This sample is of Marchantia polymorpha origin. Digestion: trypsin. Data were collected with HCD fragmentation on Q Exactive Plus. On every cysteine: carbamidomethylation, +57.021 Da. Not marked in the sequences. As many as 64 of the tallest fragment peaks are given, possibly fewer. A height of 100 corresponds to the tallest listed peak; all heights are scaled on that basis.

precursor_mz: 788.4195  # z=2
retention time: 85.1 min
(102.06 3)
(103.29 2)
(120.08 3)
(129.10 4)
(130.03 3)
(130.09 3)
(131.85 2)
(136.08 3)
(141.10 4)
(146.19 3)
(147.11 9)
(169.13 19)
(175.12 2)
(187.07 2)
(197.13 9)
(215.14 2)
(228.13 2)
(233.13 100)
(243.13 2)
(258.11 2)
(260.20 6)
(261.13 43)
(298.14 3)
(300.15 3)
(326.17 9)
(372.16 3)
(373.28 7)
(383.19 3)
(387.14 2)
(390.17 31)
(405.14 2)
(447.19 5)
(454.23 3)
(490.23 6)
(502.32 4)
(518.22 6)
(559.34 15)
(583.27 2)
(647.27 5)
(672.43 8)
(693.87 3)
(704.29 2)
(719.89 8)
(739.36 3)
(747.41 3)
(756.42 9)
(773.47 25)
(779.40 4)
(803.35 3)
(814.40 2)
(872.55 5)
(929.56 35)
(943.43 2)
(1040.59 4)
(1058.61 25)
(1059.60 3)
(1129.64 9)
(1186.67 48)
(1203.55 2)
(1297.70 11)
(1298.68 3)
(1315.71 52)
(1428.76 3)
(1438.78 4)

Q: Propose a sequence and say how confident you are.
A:
1) M[+15.9949]IEGAEGVTLGELLK, probability 99%

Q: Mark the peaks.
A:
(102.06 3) imm(E)
(103.29 2) ?
(120.08 3) ?
(129.10 4) y1-H2O
(130.03 3) ?
(130.09 3) y1-NH3
(131.85 2) ?
(136.08 3) ?
(141.10 4) ?
(146.19 3) ?
(147.11 9) y1
(169.13 19) ?
(175.12 2) ?
(187.07 2) int(EG)
(197.13 9) b2-CH4SO
(215.14 2) int(TL)
(228.13 2) ?
(233.13 100) a2
(243.13 2) int(IE)
(258.11 2) int(EGA)
(260.20 6) y2
(261.13 43) b2
(298.14 3) ?
(300.15 3) int(IEG)
(326.17 9) b3-CH4SO
(372.16 3) b3-H2O
(373.28 7) y3
(383.19 3) b4-CH4SO
(387.14 2) ?
(390.17 31) b3
(405.14 2) ?
(447.19 5) b4
(454.23 3) b5-CH4SO
(490.23 6) a5
(502.32 4) y4
(518.22 6) b5
(559.34 15) y5
(583.27 2) b6-CH4SO
(647.27 5) b6
(672.43 8) y6
(693.87 3) ?
(704.29 2) b7
(719.89 8) ?
(739.36 3) b8-CH4SO
(747.41 3) ?
(756.42 9) precursor-CH4SO^2
(773.47 25) y7
(779.40 4) ?
(803.35 3) b8
(814.40 2) ?
(872.55 5) y8
(929.56 35) y9
(943.43 2) ?
(1040.59 4) y10-H2O
(1058.61 25) y10
(1059.60 3) ?
(1129.64 9) y11
(1186.67 48) y12
(1203.55 2) b12
(1297.70 11) y13-H2O
(1298.68 3) y13-NH3
(1315.71 52) y13
(1428.76 3) ?
(1438.78 4) ?